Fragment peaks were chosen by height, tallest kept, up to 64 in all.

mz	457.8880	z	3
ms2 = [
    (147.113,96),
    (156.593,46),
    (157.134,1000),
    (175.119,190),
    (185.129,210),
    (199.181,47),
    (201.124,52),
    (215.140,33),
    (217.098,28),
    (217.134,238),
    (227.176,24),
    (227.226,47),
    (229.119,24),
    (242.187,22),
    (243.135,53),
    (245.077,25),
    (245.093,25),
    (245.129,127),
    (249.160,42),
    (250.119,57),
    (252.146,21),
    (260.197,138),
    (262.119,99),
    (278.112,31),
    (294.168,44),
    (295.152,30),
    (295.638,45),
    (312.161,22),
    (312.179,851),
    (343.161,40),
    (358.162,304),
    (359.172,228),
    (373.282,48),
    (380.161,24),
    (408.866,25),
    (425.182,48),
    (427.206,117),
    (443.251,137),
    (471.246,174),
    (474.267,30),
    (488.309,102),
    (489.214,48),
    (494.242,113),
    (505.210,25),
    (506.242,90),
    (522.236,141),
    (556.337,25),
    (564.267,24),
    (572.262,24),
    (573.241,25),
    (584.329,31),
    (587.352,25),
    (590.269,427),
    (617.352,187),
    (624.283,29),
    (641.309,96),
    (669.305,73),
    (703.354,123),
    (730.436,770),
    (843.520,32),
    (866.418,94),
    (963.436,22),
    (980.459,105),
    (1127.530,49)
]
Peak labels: 175.12 [y1 +R] | 312.18 [y2 +H] | 156.59 [y2++] | 427.21 [y3 +D] | 590.27 [y4 +Y] | 295.64 [y4++] | 703.35 [y5 +I] | 866.42 [y6 +Y] | 980.46 [y7 +N] | 1127.53 [y8 +F] | 564.27 [y8++] | 408.87 [y9+++ +P] | 245.13 [b2 +FP] | 506.24 [b4 +FN] | 669.31 [b5 +Y] | 294.17 [y2-H2O] | 295.15 [y2-NH3] | 572.26 [y4-H2O] | 573.24 [y4-NH3] | 963.44 [y7-NH3] | 489.21 [b4-NH3] | 217.13 [a2] | 641.31 [a5] | 359.17 [internal-PFN] | 425.18 [internal-FNY] | 522.24 [internal-PFNY]
Top candidate: FPFNYIYDHR (prob. 0.99)
PTMs: none; Elemental formula: C67H86N16O16; Share of listed intensity explained: 44%; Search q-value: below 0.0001; From protein: Leukocyte elastase inhibitor isoform X1 (serpinb1, A0AC58I2K6); Protein's organism: Danio rerio; Neutral mass: 1370.642 Da

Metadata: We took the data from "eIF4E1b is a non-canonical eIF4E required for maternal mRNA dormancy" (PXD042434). Organism: Danio rerio. The sample was digested using trypsin. These are HCD spectra.